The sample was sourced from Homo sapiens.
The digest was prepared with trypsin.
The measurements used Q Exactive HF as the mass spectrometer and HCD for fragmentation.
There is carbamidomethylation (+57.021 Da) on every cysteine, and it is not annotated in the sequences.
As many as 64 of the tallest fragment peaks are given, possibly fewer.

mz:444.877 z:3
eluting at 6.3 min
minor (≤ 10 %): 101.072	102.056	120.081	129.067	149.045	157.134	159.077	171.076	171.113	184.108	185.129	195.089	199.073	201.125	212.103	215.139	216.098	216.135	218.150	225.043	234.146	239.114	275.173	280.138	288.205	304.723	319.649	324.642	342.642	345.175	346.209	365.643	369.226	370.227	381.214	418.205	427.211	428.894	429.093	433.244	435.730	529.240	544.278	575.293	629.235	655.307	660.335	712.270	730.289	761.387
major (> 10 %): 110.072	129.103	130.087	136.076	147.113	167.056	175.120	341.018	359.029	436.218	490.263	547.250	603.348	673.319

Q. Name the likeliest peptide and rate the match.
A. AAHSM(ox)DTLGSAGAK, probability 0.99

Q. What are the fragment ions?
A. 110.07 (imm(H)), 129.10 (y1-H2O), 130.09 (y1-NH3), 147.11 (y1), 201.13 (y2-NH3), 216.10 (int GSA), 218.15 (y2), 275.17 (y3), 280.14 (b3), 346.21 (y4), 365.64 (b7^2+), 433.24 (y5), 490.26 (y6), 603.35 (y7), 629.24 (b6), 712.27 (b7-H2O), 730.29 (b7)

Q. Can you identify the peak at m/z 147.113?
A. m/z 147.113 is y1: the last residue (K), charge 1+.

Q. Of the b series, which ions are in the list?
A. b3, b6 and b7.